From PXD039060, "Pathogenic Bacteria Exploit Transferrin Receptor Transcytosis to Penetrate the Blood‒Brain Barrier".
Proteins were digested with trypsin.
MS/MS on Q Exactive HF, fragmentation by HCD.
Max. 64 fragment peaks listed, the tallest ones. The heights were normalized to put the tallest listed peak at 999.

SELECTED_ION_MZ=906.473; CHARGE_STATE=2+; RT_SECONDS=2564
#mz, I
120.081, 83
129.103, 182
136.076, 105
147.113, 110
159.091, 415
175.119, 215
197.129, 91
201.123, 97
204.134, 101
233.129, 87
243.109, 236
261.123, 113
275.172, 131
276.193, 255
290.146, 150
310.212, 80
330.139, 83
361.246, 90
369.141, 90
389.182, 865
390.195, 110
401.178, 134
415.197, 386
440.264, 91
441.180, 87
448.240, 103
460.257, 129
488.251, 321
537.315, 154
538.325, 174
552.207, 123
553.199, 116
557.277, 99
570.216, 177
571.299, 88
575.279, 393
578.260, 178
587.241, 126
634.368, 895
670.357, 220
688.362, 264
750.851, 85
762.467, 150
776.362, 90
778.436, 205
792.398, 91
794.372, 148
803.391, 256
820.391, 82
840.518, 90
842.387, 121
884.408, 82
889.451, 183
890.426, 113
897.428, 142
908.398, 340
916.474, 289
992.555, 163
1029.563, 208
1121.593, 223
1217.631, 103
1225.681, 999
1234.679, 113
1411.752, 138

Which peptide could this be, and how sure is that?
DLWYLETEKPPPPAR
Estimated confidence: firm, 99%

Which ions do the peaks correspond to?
{"175.119": "y1", "440.264": "y4", "537.315": "y5", "634.368": "y6", "762.467": "y7", "992.555": "y9", "1121.593": "y10", "1234.679": "y11", "415.197": "b3", "578.260": "b4", "820.391": "b6", "201.123": "a2", "792.398": "a6", "460.257": "int. PPPPA", "136.076": "Y immonium", "159.091": "W immonium"}